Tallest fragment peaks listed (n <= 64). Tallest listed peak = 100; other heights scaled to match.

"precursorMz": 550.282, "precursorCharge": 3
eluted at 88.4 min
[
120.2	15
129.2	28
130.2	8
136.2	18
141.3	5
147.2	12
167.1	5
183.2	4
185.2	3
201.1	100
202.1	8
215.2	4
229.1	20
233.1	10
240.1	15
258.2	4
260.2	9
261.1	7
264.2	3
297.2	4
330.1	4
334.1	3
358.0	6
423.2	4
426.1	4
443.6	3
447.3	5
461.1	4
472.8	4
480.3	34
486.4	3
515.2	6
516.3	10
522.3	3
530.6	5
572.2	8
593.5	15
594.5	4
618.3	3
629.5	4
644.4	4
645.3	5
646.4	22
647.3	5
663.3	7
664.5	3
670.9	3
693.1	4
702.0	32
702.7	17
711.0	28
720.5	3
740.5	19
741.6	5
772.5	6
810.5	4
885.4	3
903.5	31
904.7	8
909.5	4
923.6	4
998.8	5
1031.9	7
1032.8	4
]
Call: DLEMEKYFIGYLK
Match confidence: almost certain, 99%
Other candidates: n/a
Modified residues: none | Molecular formula: C78H117N15O22S | Calculated mass: 1647.8218 Da | Share of listed intensity explained: 65% | Bonds covered: 10 of 12 | Source protein: Hopanoid biosynthesis associated radical SAM protein HpnJ (hpnJ, A0A1S1P5S0) | Residues: 182-194 | Protein's organism: Methylorubrum extorquens | Measured neutral mass: 1647.824 Da | Residues whose order the peaks leave open: D1-L2, M4-E5
Peak labels:
a2: 201.1
y4: 480.3
y11-H2O++: 702.0
y7: 903.5
y11++: 711.0
y1-H2O: 129.2
y10++: 646.4
b2: 229.1
y6: 740.5
immonium Y: 136.2
y5: 593.5
immonium F: 120.2
y1: 147.2
y8++: 516.3
y2: 260.2
y7 M+1: 904.7
y6 M+1: 741.6
y5 M+1: 594.5
b7: 909.5
y3: 423.2
y5++: 297.2
b5: 618.3

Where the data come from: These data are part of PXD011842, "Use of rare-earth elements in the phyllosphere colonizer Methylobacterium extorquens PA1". The material is from Methylorubrum extorquens PA1. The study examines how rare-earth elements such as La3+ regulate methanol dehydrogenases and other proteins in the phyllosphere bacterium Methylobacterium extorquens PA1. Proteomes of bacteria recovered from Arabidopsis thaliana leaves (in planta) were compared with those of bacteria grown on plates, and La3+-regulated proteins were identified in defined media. Protease used: trypsin. Run on Orbitrap Fusion, fragmented with HCD. Expect fragment mass errors of up to 0.5 m/z.